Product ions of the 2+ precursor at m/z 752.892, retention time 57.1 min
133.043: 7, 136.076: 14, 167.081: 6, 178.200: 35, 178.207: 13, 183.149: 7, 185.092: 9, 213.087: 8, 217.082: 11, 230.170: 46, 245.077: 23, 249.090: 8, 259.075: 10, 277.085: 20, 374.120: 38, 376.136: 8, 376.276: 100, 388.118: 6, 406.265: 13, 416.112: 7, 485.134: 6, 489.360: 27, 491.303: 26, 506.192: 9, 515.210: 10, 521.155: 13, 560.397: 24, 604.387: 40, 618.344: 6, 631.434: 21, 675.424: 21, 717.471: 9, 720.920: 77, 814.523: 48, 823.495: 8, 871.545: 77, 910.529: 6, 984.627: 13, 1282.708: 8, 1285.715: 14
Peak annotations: 376.276 (y1 +K(tmt)), 491.303 (y2 +D), 604.387 (y3 +L), 717.471 (y4 +I), 814.523 (y5 +P), 871.545 (y6 +G), 984.627 (y7 +I), 245.077 (b2 +DE), 374.120 (b3 +E), 521.155 (b4 +M(ox)), 217.082 (a2), 249.090 (int(EM(ox)-CO)), 259.075 (int(EM(ox)-H2O)), 277.085 (int(EM(ox))), 230.170 (tag ion)
Proposed sequence: DEEM(ox)IGPILDK(tmt) (prob. 99%)
Mods: oxidation on M4 and a TMT 6/10/11-plex tag on K11
Chemical formula: C62[13C]4H110N13[15N]O23S
Calculated monoisotopic mass: 1503.7694 Da
Backbone bonds with an ion: 9 of 10
Source protein: Obg-like ATPase 1 (Ola1, Q9CZ30)
Precursor neutral mass: 1503.769 Da
Order not shown by the fragments: D1-E2

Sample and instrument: Sample: Mus musculus. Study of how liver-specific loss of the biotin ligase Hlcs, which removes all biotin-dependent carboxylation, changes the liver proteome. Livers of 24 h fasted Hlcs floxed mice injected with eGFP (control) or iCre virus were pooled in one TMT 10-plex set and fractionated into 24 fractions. Experimental condition: run type: fraction series; material: liver; genotype: Hlcs floxed; time: 24 h fasted; tmt mix: eGFP-injected control and iCre-injected Hlcs liver knockout; fraction: 24. Enzyme: trypsin. Instrument: Orbitrap Fusion Lumos (fragmentation by HCD).